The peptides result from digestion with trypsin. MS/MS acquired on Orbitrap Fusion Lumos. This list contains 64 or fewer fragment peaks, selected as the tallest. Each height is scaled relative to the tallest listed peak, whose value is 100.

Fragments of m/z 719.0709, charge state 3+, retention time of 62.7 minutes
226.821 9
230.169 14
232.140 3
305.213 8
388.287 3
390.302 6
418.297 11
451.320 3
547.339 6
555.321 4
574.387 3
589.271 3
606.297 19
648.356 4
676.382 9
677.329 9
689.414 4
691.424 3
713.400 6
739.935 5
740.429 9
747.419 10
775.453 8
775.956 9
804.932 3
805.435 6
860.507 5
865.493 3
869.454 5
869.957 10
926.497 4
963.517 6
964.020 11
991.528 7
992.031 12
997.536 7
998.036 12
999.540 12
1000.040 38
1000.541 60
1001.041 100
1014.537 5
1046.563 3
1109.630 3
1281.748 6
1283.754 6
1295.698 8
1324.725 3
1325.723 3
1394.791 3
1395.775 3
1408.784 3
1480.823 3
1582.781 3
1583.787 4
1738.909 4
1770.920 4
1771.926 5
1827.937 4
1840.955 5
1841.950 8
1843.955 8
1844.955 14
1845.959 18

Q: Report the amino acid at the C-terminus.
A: Arginine, i.e. R.

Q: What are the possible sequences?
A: [+304.2071]-IEEALGEK[+304.2071]APYNGR - 0.99

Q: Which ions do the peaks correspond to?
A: {"232.140": "y2", "606.297": "y5", "677.329": "y6", "1109.630": "y7", "555.321": "y7^2+", "1295.698": "y9", "648.356": "y9^2+", "1408.784": "y10", "804.932": "y12^2+", "869.454": "y13^2+", "418.297": "b1", "547.339": "b2", "676.382": "b3", "747.419": "b4", "860.507": "b5", "1046.563": "b7", "739.935": "b8^2+", "775.453": "b9^2+", "589.271": "y5-NH3", "390.302": "a1", "713.400": "parent-NH3^3+", "305.213": "cleaved tag", "775.956": "b9^2+ 13C", "805.435": "y12^2+ 13C", "869.957": "y13^2+ 13C"}

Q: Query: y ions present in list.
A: y2, y5, y6, y7, y9, y10, y12 and y13.

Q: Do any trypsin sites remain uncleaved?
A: n = 1; after K8.

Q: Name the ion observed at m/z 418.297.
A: Assignment for m/z 418.297: b1, i.e. the first residue (I), charge 1+.

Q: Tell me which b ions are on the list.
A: b1, b2, b3, b4, b5, b7, b8 and b9.